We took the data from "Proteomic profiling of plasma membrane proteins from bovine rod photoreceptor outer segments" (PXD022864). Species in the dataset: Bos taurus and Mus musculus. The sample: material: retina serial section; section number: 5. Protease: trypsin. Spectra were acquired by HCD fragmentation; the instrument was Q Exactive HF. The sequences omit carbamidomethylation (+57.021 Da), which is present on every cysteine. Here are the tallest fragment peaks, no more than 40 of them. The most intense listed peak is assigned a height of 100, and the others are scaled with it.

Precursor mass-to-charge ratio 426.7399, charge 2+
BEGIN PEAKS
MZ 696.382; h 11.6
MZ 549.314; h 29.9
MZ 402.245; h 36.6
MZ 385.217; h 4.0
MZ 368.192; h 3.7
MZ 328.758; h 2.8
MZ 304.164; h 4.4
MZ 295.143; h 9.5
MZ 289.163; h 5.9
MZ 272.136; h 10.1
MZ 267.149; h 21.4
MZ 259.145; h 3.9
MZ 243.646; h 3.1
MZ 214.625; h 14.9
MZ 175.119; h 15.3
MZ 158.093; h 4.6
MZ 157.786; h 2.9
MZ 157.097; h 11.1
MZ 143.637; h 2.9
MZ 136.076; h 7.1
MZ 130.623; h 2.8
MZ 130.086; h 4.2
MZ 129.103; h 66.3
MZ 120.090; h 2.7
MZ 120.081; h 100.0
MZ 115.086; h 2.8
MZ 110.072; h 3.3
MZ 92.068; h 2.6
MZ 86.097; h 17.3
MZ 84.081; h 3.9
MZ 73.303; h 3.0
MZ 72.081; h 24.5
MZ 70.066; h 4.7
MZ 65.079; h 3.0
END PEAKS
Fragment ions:
175.119 y1
289.163 y2
402.245 y3
549.314 y4
696.382 y5
157.097 b2
304.164 b3
158.093 y1-NH3
272.136 y2-NH3
385.217 y3-NH3
129.103 a2
267.149 int(FF-CO)
295.143 int(FF)
72.081 immonium V
86.097 immonium L/I
120.081 immonium F
Peptide call: GVFFLNR (firm)
Elemental formula: C41H61N11O9
Calculated monoisotopic mass: 851.4654 Da
Precursor error: -0.1 ppm
Share of listed intensity explained: 83%
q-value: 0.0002
Order not shown by the fragments: G1-V2